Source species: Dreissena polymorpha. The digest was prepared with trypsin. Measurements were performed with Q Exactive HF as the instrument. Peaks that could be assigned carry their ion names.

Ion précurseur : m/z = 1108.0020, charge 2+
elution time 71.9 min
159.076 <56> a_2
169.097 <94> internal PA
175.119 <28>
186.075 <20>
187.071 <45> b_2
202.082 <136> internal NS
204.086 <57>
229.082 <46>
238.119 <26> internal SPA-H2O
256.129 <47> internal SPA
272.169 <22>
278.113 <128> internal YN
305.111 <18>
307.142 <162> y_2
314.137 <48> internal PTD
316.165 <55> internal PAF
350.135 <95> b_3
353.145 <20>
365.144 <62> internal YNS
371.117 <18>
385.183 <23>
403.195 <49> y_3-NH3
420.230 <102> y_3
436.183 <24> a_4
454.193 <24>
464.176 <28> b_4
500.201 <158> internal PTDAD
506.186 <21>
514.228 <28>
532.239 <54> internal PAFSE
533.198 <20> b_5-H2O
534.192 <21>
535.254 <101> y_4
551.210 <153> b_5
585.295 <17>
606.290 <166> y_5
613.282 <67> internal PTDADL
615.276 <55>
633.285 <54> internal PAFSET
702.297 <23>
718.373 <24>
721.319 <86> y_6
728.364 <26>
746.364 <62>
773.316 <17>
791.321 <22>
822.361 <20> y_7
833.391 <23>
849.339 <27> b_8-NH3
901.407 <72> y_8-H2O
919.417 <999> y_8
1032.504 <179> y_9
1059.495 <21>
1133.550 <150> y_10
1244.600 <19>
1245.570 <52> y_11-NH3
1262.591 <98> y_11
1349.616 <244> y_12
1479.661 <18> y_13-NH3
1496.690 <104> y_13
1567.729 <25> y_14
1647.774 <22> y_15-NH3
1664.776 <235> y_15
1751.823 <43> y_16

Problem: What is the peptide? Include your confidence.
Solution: DAYNSPAFSETLPTDADLC[+57.0215]K, 0.99

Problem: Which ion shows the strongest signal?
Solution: The peak at m/z 919.417 comes from y_8, that is, the last 8 residues (PTDADLCK), charge 1+.